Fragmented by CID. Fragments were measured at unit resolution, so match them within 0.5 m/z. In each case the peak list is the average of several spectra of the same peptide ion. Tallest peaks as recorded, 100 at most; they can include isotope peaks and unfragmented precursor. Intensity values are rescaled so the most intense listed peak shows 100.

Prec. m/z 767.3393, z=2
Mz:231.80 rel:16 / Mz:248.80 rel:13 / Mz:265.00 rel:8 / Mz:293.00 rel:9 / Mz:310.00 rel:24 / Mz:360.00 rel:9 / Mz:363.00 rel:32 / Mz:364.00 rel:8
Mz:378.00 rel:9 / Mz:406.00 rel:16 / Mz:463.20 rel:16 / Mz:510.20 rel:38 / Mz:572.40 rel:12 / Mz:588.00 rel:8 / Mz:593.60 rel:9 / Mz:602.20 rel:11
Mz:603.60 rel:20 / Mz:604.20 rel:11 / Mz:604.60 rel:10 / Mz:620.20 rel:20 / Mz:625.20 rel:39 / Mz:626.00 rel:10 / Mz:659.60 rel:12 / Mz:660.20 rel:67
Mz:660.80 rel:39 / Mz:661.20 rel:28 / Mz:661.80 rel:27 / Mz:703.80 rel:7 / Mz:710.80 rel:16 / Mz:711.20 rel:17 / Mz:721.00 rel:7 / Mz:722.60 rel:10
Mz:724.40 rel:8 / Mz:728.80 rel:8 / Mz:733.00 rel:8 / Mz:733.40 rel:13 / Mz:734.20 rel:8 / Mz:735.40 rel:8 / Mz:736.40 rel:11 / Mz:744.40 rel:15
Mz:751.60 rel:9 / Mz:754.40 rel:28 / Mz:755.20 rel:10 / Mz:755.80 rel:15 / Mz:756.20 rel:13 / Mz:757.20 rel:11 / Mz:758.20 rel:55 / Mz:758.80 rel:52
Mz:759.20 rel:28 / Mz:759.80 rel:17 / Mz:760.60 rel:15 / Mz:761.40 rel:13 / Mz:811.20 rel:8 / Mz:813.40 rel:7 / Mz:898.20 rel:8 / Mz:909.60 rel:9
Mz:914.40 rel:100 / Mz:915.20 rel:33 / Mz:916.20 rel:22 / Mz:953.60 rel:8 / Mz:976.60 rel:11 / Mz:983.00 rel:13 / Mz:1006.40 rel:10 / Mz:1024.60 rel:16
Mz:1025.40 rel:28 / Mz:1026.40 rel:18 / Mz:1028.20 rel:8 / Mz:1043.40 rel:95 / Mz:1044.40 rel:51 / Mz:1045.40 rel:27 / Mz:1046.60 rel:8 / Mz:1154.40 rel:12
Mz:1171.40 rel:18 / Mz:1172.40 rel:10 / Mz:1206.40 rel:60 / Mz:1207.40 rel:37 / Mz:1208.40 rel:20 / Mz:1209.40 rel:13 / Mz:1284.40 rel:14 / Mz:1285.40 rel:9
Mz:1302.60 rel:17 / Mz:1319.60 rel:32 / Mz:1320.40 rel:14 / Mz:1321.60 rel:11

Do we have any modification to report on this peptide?
Yes, namely carbamidomethylation on C6.

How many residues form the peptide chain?
Length: 12 residues.

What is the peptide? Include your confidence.
ITLYEC(+57.02)EDFMGR - confident, 99%

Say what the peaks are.
y3 at 363.00, y3 13C at 364.00, a4 at 463.20, y4 at 510.20, b5-18 at 602.20, b5 at 620.20, y5 at 625.20, y10^2 at 660.20, y11^2 at 710.80, y6 at 754.40, p-18^2 at 758.20, y7 at 914.40, b8-18 at 1006.40, y8 at 1043.40, y8 13C at 1044.40, b9 at 1171.40, b9 13C at 1172.40, y9 at 1206.40, y9 13C at 1207.40, b10-18 at 1284.40, b10-18 13C at 1285.40, b10 at 1302.60, y10 at 1319.60, y10 13C at 1320.40

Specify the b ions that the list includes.
b5, b9 and b10.

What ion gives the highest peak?
The ion observed at m/z 914.40 is y7. It represents the last 7 residues (CEDFMGR), charge 1+.

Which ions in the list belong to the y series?
y3, y4, y5, y6, y7, y8, y9, y10 and y11.